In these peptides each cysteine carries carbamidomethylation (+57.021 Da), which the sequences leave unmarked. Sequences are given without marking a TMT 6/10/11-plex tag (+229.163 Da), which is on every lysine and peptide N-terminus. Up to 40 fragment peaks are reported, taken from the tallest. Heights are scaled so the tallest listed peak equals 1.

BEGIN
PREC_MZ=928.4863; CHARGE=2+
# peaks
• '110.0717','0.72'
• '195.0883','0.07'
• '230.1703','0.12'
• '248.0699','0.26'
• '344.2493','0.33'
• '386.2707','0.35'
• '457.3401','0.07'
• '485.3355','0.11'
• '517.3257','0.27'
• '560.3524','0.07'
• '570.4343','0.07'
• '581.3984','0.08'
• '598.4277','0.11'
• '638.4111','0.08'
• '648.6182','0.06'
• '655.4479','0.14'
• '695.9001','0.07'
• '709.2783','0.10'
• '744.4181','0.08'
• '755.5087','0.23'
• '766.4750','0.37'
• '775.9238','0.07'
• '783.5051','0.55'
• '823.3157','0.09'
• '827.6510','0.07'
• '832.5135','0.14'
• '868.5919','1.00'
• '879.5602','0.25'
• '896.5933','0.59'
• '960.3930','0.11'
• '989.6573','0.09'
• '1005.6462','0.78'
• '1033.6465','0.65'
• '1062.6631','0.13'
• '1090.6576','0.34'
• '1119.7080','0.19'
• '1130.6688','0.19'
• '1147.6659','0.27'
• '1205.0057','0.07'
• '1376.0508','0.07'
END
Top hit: RVLGQLHGGPSSCSAT, 99%
Molecular formula: C74[13C]4H131N24[15N]O25S; Error: +0.4 ppm; Matched intensity: 79%; Bonds covered: 9 of 15; Measured neutral mass: 1854.958 Da; Peptide ends: one end was not made by the enzyme
Annotation:
709.2783	y7
823.3157	y9 +GG
960.3930	y10 +H
386.2707	b1 +R
485.3355	b2 +V
598.4277	b3 +L
655.4479	b4 +G
783.5051	b5 +Q
896.5933	b6 +L
1033.6465	b7 +H
1090.6576	b8 +G
581.3984	b3-17
638.4111	b4-17
766.4750	b5-17
879.5602	b6-17
1130.6688	b9-17
457.3401	a2
570.4343	a3
755.5087	a5
868.5919	a6
1005.6462	a7
195.0883	HG internal
248.0699	SC internal
110.0717	imm. H
230.1703	cleaved tag

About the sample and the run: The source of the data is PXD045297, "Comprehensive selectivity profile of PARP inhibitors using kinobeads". The sample analysed here came from Homo sapiens. Conditions of this sample: material: lysate mix of HEK293, K-562, HepG2 cells and placenta; method: kinobeads pull-down, TMT labelled. Digestion of the proteins employed trypsin.